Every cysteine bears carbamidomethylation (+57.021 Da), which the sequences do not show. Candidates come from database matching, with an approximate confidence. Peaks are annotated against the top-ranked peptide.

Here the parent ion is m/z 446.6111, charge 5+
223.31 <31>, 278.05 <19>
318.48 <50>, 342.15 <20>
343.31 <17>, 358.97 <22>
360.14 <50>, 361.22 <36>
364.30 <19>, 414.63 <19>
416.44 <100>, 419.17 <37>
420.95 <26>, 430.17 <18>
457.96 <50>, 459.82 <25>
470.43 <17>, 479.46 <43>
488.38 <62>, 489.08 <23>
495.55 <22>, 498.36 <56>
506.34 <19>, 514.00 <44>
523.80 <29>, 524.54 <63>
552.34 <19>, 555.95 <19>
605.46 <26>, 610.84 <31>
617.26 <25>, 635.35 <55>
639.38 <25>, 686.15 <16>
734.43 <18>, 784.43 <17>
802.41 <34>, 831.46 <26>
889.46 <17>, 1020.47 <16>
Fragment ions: 498.36 = y4; 635.35 = y5 +H; 318.48 = y5²⁺; 734.43 = y6 +V; 831.46 = y7 +P; 416.44 = y7²⁺; 488.38 = y9²⁺ +GS; 523.80 = y10²⁺ +A; 605.46 = y11²⁺ +Y; 1020.47 = b10; 364.30 = b3-H2O
Best match: MSYSGGRPPSYAGSPVHHGER
Probability correct: 0.99
Mods: none
Chemical formula: C95H141N31O30S
Explained intensity: 36%
Bonds covered: 7 of 20
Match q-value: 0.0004
Source protein: SRC kinase signaling inhibitor 1 isoform X1 (SRCIN1, A0A6J0SXU0)
Species: Pogona vitticeps
Measured neutral mass: 2228.019 Da
Residues whose order the peaks leave open: M1-S10, G13-S14, H18-R21

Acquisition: Taxonomy: Pogona vitticeps. The digestion used trypsin. Measurements were performed with Orbitrap Fusion Lumos as the instrument. Fragment masses are of low resolution, good to about 0.5 m/z.